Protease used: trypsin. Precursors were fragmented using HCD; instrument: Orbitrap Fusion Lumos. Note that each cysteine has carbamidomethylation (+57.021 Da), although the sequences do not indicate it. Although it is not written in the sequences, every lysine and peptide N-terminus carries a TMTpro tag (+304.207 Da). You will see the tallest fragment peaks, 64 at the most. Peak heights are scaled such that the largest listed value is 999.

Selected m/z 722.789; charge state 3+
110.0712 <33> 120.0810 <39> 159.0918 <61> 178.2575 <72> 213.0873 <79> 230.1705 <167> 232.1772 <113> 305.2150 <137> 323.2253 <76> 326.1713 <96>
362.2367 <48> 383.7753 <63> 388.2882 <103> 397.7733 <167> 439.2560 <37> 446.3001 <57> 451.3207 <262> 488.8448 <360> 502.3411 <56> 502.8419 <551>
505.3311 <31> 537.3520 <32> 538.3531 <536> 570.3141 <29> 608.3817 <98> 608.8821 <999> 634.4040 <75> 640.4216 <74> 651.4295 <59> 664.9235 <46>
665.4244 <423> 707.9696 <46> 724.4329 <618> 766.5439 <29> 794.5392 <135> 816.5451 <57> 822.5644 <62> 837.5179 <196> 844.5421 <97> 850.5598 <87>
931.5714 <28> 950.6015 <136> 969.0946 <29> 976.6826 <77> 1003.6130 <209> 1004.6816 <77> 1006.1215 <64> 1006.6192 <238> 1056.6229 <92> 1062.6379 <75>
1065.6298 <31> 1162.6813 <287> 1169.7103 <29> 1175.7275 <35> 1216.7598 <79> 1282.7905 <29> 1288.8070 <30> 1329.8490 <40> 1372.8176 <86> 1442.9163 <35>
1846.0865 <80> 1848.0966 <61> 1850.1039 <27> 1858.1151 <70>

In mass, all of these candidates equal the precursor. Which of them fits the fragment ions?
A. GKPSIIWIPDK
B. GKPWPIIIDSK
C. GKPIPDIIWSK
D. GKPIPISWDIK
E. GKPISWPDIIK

C fits best.

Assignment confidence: 99%
Peak labels: immonium W at 159.0918, internal PD at 213.0873, cleaved tag at 305.2150, internal IPD at 326.1713, b1 at 362.2367, b2^2 at 397.7733, internal IPDI at 439.2560, b3^2 at 446.3001, y1 at 451.3207, b4^2 at 502.8419, y2 at 538.3531, b6^2 at 608.8821, b7^2 at 665.4244, y3 at 724.4329, a2 at 766.5439, b2 at 794.5392, y4 at 837.5179, y5 at 950.6015, a4 at 976.6826, b4 at 1004.6816, y6 at 1065.6298, y7 at 1162.6813, b6 at 1216.7598, b7 at 1329.8490, y9 at 1372.8176, b8 at 1442.9163